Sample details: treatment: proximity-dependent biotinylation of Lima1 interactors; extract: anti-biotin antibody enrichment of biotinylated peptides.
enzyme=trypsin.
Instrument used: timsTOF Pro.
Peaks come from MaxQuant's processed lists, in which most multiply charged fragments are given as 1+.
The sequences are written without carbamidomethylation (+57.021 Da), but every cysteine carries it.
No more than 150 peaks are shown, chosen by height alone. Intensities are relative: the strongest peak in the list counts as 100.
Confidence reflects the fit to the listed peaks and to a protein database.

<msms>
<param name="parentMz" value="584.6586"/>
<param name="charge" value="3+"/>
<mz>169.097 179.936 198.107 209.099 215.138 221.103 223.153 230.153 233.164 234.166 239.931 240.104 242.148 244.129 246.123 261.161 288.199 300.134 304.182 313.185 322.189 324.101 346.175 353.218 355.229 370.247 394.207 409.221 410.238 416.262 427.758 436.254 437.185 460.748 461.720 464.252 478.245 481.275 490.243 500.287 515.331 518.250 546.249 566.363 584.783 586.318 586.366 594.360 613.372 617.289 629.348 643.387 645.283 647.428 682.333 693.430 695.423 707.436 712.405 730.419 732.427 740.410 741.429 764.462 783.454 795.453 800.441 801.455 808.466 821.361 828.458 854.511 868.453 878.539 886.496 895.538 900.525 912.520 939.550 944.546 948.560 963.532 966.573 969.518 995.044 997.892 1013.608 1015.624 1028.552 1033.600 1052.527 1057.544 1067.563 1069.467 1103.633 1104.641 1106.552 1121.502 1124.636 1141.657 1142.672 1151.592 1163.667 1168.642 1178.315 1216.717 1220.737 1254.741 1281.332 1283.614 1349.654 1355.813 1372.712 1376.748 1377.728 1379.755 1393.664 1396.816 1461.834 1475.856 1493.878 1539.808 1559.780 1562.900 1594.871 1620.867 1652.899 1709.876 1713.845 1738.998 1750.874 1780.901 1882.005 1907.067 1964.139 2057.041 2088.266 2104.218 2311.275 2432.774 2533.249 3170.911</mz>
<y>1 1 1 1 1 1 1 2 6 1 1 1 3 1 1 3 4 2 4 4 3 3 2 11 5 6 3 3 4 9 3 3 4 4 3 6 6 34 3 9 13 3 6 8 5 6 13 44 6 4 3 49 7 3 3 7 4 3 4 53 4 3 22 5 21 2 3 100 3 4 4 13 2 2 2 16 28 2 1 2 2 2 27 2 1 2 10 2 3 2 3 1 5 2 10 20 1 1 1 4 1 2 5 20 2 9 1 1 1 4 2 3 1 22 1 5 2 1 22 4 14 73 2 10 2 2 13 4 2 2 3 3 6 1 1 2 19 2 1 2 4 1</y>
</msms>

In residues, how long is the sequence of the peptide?
14 residues.

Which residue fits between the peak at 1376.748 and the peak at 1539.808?
The observed gap, 163.060, agrees with the residue mass of tyrosine (Y), 163.063.

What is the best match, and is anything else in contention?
{"VIYCIHALSLFLFR": 0.99}

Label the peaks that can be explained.
322.189 y2; 695.423 y5; 895.538 y7; 948.560 y8-H2O; 966.573 y8; 1057.544 b9; 1103.633 y9; 1216.717 y10; 1376.748 y11; 1539.808 y12; 1652.899 y13

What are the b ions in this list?
b9.

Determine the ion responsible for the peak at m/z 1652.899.
m/z 1652.899, ion y13, the last 13 residues (IYCIHALSLFLFR), charge 1+.

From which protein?
IQ motif containing GTPase activating protein 3 (Iqgap3, F8VQ29), residues 138 to 151.